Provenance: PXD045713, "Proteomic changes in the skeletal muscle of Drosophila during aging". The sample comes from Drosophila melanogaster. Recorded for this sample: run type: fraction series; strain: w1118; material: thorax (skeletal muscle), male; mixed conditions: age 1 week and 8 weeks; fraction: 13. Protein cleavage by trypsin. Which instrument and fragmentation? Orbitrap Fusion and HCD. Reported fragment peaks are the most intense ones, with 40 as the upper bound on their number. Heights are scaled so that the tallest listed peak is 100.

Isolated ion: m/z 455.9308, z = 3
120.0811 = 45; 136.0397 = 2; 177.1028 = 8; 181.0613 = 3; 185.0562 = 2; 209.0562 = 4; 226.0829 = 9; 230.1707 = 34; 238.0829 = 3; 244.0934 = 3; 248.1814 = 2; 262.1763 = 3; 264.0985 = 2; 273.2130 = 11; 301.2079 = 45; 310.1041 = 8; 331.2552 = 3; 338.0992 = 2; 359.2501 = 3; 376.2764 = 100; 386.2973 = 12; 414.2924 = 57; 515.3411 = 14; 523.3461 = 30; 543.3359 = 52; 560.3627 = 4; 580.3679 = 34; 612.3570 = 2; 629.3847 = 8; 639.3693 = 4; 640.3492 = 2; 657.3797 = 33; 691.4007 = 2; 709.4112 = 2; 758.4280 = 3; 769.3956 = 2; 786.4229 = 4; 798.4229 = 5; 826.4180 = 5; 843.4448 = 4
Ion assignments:
376.2764	y1
523.3461	y2
262.1763	y2^2+
580.3679	y3
709.4112	y4
301.2079	b1
414.2924	b2
543.3359	b3
657.3797	b4
786.4229	b5
843.4448	b6
359.2501	y1-NH3
691.4007	y4-H2O
639.3693	b4-H2O
640.3492	b4-NH3
769.3956	b5-NH3
826.4180	b6-NH3
273.2130	a1
386.2973	a2
515.3411	a3
629.3847	a4
758.4280	a5
226.0829	internal EN-H2O
244.0934	internal EN
120.0811	immonium F
230.1707	cleaved tag
Peptide matches:
1. (+229.16)-ALENEGFK(+229.16) (99%)
Mods: a TMT 6/10/11-plex tag on the N-terminus and a TMT 6/10/11-plex tag on K8
Chemical formula: C56[13C]8H102N12[15N]2O18
Mass error: +0.0 ppm
Matched intensity: 91%
Neutral mass: 1364.771 Da
Order not fixed by the main ion series: none